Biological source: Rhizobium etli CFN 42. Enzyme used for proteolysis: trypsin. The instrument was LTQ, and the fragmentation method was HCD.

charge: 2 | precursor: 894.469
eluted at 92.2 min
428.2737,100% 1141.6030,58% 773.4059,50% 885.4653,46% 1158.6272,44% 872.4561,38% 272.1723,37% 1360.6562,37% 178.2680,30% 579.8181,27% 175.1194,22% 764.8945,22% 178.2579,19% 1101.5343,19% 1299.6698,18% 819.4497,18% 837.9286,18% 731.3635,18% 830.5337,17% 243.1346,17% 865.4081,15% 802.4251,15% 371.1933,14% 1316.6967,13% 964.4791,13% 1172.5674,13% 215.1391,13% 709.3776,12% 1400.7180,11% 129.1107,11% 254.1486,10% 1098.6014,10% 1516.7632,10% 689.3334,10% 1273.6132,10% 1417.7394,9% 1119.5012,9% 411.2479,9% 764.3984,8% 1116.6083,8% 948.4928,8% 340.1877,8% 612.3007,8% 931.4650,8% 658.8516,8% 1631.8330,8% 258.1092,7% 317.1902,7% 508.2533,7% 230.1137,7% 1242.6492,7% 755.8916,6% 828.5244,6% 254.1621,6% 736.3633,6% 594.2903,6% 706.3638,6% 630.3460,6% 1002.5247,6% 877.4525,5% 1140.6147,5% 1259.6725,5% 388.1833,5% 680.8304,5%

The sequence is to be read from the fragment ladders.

The 2+ precursor ion, m/z 894.469, has neutral mass 1786.923 Da.

y ions, from the C-terminus, starting at water plus a proton (19.018):
y1 175.1194: +156.1016 = R
y2 272.1723: +97.0529 = P
y3 428.2737: +156.1014 = R
y5 706.3638: +278.0901 = a gap that fits D + Y, or F + M, or M + M(+15.99) (order open)
y6 819.4497: +113.0859 = L/I
y7 948.4928: +129.0431 = E
y9 1158.6272: +210.1344 = a gap that fits L/I + P (order open)
y10 1259.6725: +101.0453 = T
y11 1316.6967: +57.0242 = G
y12 1417.7394: +101.0427 = T
The whole peptide (MH+) lies 370.19 above the last y ion, matching a gap (residues unknown)

Reading the b ions from the N-terminus, with a proton (1.007) as the start:
b2 243.1346: +242.1273 = a gap that fits E + L/I, or K + N (order open)
b3 371.1933: +128.0587 = Q
b? 1360.6562: +989.4629 = a gap (residues unknown)
b? 1516.7632: +156.1070 = R
From the last b ion to the whole peptide (MH+, less water): 253.16 = a gap that fits P + R (order open)

From these steps alone: [gap 242.1273]QTGT[gap 210.1344]EL[gap 278.0901]RPR. Read L as L or I.

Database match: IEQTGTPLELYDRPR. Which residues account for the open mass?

242.1273: IE, 242.127 by calculation
210.1344: PL, 210.137 by calculation
278.0901: YD, 278.090 by calculation
The peptide's calculated mass is 1786.921 Da.

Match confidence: 0.99
Labelled peaks:
175.1194 → y1
215.1391 → a2
230.1137 → QT internal
243.1346 → b2
254.1621 → y2-H2O
258.1092 → EQ internal
272.1723 → y2
340.1877 → PLE internal
371.1933 → b3
388.1833 → QTGT internal
411.2479 → y3-NH3
428.2737 → y3
579.8181 → y9++
612.3007 → b6-H2O
630.3460 → y10++
658.8516 → y11++
689.3334 → y5-NH3
706.3638 → y5
709.3776 → y12++
731.3635 → PLELYD internal
764.3984 → y13-H2O++
764.8945 → y13-NH3++
773.4059 → y13++
802.4251 → y6-NH3
819.4497 → y6
837.9286 → y14++
885.4653 → parent-H2O++
931.4650 → y7-NH3
948.4928 → y7
1140.6147 → y9-H2O
1141.6030 → y9-NH3
1158.6272 → y9
1242.6492 → y10-NH3
1259.6725 → y10
1299.6698 → y11-NH3
1316.6967 → y11
1360.6562 → b12
1400.7180 → y12-NH3
1417.7394 → y12
1516.7632 → b13